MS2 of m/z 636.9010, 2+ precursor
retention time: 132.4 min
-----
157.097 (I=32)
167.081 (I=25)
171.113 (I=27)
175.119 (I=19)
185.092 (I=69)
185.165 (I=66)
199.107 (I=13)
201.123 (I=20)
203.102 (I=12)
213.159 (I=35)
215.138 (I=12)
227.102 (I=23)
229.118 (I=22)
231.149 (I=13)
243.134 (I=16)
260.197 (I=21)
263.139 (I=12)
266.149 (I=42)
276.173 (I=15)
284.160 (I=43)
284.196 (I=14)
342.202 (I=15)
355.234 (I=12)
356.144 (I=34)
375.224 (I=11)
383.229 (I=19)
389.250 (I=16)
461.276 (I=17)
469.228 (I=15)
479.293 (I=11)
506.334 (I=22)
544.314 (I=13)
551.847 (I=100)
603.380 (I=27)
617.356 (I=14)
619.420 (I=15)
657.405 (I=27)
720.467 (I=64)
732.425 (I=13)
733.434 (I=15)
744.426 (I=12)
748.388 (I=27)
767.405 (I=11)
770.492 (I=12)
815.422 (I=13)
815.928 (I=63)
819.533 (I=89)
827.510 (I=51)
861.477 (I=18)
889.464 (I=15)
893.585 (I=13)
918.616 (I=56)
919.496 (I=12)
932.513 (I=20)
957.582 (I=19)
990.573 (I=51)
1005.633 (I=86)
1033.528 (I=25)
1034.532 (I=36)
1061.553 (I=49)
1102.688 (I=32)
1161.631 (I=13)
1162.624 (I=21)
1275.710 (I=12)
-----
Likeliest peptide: VAPSVVTIFVIK 0.99
Mods: none | Chemical formula: C62H105N13O15 | Monoisotopic mass: 1271.7853 Da | Explained intensity: 33% | Bonds covered: 7 of 11 | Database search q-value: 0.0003 | Protein: Periplasmic serine protease (htrA, O67436) | Protein positions: 34-45 | Residues whose order the peaks leave open: V1-A2, S4-V5, F9-V10, I11-K12
Explained peaks:
171.113,b2
260.197,y2
266.149,internal PSV-H2O
284.160,internal PSV
383.229,internal PSVV
461.276,internal VTIF
506.334,y4
551.847,y10²⁺
619.420,y5
720.467,y6
819.533,y7
1005.633,y9
1102.688,y10
Probably mixed in: KFPEELKDWETILTR/3 at m/z 635.67, with y1 175.119, b2 276.173, y3 389.250, y5 603.380, y6 732.425, y8 1033.528, y9 1161.631

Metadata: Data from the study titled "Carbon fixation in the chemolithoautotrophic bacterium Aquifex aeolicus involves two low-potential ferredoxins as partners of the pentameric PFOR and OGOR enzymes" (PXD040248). The sample under study is from Aquifex aeolicus. Experimental condition: strain: VF5; material: cells; medium: SME mineral medium with thiosulfate under H2/CO2; time: late exponential phase; extract: total protein extract (5% SDS), S-Trap digestion. Digested with trypsin. These are HCD spectra acquired on Q Exactive.